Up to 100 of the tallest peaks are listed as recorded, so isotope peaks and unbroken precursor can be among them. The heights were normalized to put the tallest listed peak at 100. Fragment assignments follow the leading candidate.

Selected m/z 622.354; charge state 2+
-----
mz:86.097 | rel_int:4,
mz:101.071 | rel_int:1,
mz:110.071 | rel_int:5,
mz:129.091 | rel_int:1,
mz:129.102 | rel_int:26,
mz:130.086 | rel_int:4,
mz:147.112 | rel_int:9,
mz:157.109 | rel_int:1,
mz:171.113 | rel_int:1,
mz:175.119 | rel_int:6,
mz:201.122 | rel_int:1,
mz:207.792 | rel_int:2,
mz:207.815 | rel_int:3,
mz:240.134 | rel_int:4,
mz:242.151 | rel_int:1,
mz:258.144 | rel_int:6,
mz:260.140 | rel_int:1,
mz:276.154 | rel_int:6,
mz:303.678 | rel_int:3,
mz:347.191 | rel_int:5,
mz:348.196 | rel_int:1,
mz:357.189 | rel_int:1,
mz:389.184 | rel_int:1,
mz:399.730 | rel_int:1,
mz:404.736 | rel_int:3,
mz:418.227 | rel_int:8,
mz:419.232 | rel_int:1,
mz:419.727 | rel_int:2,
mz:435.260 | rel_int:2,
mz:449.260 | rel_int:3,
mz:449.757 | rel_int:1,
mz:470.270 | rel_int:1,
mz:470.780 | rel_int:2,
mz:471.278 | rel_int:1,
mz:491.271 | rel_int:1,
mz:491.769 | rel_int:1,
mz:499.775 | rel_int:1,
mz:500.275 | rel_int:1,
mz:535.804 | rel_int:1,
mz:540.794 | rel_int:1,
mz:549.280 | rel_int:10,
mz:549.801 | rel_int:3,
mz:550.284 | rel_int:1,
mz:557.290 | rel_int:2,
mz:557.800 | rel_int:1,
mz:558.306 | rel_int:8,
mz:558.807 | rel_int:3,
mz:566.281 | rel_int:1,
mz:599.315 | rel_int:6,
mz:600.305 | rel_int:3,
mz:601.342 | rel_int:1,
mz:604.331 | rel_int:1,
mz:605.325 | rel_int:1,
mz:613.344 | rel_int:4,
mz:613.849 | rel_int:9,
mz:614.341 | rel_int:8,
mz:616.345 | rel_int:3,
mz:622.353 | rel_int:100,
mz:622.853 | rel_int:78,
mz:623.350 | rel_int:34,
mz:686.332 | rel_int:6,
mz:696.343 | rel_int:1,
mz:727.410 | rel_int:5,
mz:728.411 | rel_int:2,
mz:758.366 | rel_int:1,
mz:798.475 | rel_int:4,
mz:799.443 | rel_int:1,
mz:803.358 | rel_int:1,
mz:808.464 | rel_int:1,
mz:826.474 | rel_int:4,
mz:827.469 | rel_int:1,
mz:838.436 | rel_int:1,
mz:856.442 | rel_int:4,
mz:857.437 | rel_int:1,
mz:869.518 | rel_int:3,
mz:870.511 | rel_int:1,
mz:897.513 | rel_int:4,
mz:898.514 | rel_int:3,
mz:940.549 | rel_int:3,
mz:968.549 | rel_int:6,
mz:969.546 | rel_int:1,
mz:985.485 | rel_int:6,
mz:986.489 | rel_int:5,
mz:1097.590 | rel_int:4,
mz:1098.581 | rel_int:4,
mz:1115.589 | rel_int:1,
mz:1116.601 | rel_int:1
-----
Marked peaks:
| m/z | ion |
|---|---|
| 147.112 | y1 +K |
| 276.154 | y2 +E |
| 347.191 | y3 +A |
| 418.227 | y4 +A |
| 357.189 | b3 +RAE |
| 470.270 | b4 +L |
| 599.315 | b5 +E |
| 727.410 | b6 +K |
| 826.474 | b7 +V |
| 897.513 | b8 +A |
| 449.260 | b8^2+ |
| 968.549 | b9 +A |
| 1097.590 | b10 +E |
| 129.102 | y1-H2O |
| 130.086 | y1-NH3 |
| 258.144 | y2-H2O |
| 500.275 | y5-NH3 |
| 435.260 | y8-H2O^2+ |
| 499.775 | y9-H2O^2+ |
| 808.464 | b7-H2O |
| 404.736 | b7-H2O^2+ |
| 798.475 | a7 |
| 869.518 | a8 |
| 940.549 | a9 |
| 613.344 | precursor-H2O^2+ |
| 622.353 | precursor^2+ |
| 171.113 | internal VA |
| 242.151 | internal VAA |
| 86.097 | Imm-L/I |
| 348.196 | y3 13C |
| 419.232 | y4 13C |
| 449.757 | b8^2+ 13C |
| 622.853 | precursor^2+ 13C |
| 623.350 | precursor^2+ 13C2 |
| 728.411 | b6 13C |
| 898.514 | b8 13C |
| 969.546 | b9 13C |
Proposed sequence: RAELEKVAAEK (0.99)
PTMs: none
Chemical formula: C53H94N16O18
Bonds covered: 8 of 10
Observed mass: 1242.693 Da

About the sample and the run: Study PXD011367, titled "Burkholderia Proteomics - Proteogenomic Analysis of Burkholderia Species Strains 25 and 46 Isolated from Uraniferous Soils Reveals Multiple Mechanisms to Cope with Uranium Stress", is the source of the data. The sample was taken from Burkholderia sp. H5.7(2011). Digestion was done with trypsin. Spectrometer: Q Exactive.